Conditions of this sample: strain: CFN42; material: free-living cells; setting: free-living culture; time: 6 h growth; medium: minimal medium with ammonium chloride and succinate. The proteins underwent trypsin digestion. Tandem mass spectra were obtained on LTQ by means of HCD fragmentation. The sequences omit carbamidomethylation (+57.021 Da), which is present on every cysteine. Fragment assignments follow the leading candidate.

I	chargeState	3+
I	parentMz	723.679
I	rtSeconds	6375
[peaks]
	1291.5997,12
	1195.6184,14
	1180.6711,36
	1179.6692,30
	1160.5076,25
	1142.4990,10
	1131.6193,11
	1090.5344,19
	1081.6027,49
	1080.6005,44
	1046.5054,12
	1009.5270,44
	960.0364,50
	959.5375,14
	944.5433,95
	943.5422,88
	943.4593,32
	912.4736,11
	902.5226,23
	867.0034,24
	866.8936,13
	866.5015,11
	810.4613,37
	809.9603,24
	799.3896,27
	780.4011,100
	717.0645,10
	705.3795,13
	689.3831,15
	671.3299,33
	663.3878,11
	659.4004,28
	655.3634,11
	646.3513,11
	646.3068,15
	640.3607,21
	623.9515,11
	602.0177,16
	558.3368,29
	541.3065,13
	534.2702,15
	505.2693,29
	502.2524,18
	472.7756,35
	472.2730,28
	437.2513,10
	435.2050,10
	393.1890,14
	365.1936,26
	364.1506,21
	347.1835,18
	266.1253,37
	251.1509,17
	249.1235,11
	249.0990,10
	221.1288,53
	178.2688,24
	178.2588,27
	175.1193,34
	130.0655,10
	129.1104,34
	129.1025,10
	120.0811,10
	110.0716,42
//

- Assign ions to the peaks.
  175.1193 is y1 +R, 435.2050 is y3 +ME, 534.2702 is y4 +V, 671.3299 is y5 +H, 799.3896 is y6 +Q, 912.4736 is y7 +L, 1009.5270 is y8 +P, 505.2693 is y8 2+, 866.8936 is y14 2+, 623.9515 is y15 3+ +H, 437.2513 is b4, 655.3634 is b6 +AF, 1160.5076 is b10, 1142.4990 is b10-H2O, 110.0716 is immonium H, 120.0811 is immonium F

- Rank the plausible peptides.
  {"ISVHAFCESEPLQHVMER": "secure"}